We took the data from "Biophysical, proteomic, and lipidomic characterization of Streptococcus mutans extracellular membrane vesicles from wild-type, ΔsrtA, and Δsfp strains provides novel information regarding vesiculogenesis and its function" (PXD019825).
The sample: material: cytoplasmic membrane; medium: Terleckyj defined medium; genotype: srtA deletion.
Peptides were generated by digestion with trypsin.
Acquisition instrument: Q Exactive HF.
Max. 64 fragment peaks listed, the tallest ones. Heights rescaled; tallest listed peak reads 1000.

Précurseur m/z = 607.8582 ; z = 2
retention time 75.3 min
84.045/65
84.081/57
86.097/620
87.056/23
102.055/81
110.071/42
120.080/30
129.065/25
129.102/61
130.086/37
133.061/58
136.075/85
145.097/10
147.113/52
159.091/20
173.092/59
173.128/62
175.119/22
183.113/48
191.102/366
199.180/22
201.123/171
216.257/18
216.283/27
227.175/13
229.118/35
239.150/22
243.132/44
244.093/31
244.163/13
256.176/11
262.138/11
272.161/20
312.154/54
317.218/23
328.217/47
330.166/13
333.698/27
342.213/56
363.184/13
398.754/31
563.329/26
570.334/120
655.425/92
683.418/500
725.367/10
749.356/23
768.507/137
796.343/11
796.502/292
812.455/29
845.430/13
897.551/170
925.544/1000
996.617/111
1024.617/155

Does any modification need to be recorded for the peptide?
Modifications to report: none.

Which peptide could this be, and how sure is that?
1. VRLSNLIEVTA	99%

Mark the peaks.
y2	191.102
b2	256.176
b5	570.334
b6	683.418
b6++	342.213
b7	796.502
b7++	398.754
b8	925.544
b9	1024.617
b10++	563.329
y2-H2O	173.092
y3-H2O	272.161
b2-NH3	239.150
b6-NH3++	333.698
a6	655.425
a7	768.507
a8	897.551
a9	996.617
int(LS-CO)	173.128
int(LS-H2O)	183.113
int(LI-CO)	199.180
int(LS)	201.123
int(LI)	227.175
int(EV)	229.118
int(IE)	243.132
int(EVT-H2O)	312.154
int(EVT)	330.166
Imm-E-H2O	84.045
Imm-L/I	86.097
Imm-N	87.056
Imm-E	102.055

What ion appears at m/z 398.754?
Identity of m/z 398.754: b7++ - the first 7 residues (VRLSNLI), charge 2+.